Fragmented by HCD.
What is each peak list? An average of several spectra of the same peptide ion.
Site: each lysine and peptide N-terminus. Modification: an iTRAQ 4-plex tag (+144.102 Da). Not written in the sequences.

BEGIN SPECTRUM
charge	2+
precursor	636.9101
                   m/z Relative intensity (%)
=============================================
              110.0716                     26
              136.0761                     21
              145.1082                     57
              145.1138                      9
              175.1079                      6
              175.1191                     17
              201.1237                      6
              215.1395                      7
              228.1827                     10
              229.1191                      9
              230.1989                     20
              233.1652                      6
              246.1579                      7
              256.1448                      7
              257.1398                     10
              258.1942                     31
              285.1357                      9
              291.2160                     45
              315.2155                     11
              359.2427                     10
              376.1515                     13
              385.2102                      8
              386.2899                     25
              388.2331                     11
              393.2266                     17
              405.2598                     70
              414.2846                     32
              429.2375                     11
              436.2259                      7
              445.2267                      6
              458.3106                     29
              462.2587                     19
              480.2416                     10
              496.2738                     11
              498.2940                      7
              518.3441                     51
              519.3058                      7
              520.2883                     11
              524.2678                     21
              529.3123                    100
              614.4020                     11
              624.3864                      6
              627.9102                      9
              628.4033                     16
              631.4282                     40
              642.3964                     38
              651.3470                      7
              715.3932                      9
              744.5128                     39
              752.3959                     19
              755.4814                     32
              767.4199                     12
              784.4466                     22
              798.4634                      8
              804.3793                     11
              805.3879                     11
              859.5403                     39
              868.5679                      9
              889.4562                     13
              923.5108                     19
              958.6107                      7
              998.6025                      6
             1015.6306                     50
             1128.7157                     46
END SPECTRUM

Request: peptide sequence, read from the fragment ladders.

The precursor ion at m/z 636.9101 carries charge 2+, so its neutral mass is 1271.806 Da.

y-ion ladder, read starting at the C-terminus, from H2O plus a proton (19.018):
y1 291.2160: +272.1982 = K(+144.10)
y2 405.2598: +114.0438 = N
y3 518.3441: +113.0843 = L/I
y4 631.4282: +113.0841 = L/I
y5 744.5128: +113.0846 = L/I
y6 859.5403: +115.0275 = D
y7 958.6107: +99.0704 = V
y8 1015.6306: +57.0199 = G
What remains between the final y ion and the whole peptide (MH+)? 257.18 = L/I with the terminal +144.10

Here is the b series, read from the N-terminus and starting from a proton (1.007):
b1 258.1942: +257.1869 = L/I with the terminal +144.10
b2 315.2155: +57.0213 = G
b3 414.2846: +99.0691 = V
b4 529.3123: +115.0277 = D
b5 642.3964: +113.0841 = L/I
b6 755.4814: +113.0850 = L/I
b7 868.5679: +113.0865 = L/I
From the final b ion to the whole peptide (MH+ minus water): 386.23 = possibly K(+144.10) + N

Sequence matched: IGVDILINK (theoretical mass 1271.806 Da). These steps cannot tell L from I.

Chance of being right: 99%
Fragment matches:
145.1082,intact tag
201.1237,internal DI-CO
229.1191,internal DI
230.1989,a1
258.1942,b1
291.2160,y1
315.2155,b2
385.2102,internal GVDI
386.2899,a3
388.2331,y2-NH3
405.2598,y2
414.2846,b3
518.3441,y3
529.3123,b4
614.4020,y4-NH3
624.3864,b5-H2O
627.9102,parent-H2O(2+)
628.4033,parent-NH3(2+)
631.4282,y4
642.3964,b5
744.5128,y5
755.4814,b6
859.5403,y6
868.5679,b7
958.6107,y7
998.6025,y8-NH3
1015.6306,y8